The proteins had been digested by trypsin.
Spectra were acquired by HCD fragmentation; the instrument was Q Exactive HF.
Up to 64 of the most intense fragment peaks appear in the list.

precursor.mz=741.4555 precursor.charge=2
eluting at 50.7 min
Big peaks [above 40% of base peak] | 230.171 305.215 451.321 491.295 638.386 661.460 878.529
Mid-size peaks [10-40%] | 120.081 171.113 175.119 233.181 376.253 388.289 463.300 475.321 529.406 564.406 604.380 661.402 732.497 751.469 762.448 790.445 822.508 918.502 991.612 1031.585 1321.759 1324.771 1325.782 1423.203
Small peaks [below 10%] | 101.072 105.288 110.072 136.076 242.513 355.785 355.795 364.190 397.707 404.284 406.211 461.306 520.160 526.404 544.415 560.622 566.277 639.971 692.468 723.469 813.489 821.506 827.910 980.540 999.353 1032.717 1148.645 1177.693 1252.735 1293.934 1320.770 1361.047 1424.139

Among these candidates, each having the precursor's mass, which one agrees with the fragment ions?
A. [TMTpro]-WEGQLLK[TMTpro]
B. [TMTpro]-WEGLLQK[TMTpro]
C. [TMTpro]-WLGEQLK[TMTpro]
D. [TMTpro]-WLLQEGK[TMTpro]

[TMTpro]-WLGEQLK[TMTpro], labeled C. Matches (b and y ions) = 6 for A, 6 for B, 12 for C and 6 for D.

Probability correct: 99%
Labelled peaks: [(451.321, "y1"), (564.406, "y2"), (692.468, "y3"), (821.506, "y4"), (878.529, "y5"), (991.612, "y6"), (491.295, "b1"), (604.380, "b2"), (661.402, "b3"), (790.445, "b4"), (918.502, "b5"), (1031.585, "b6"), (463.300, "a1"), (762.448, "a4"), (101.072, "immonium Q"), (305.215, "intact tag")]